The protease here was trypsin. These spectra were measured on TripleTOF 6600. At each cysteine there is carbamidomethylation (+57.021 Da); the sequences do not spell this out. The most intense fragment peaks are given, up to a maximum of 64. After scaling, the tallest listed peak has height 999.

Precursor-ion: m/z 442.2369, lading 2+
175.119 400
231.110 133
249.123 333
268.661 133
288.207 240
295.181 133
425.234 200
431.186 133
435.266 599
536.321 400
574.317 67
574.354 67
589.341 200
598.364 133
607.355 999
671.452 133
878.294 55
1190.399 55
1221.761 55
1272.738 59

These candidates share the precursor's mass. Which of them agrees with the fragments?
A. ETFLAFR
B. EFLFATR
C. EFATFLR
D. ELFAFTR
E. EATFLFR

C fits best.

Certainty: confident
Interpreted peaks: 175.119 -> y(1), 249.123 -> a(2), 268.661 -> y(4)²⁺, 288.207 -> y(2), 295.181 -> y(5)-H2O²⁺, 431.186 -> b(4)-H2O, 435.266 -> y(3), 536.321 -> y(4), 589.341 -> y(5)-H2O, 607.355 -> y(5)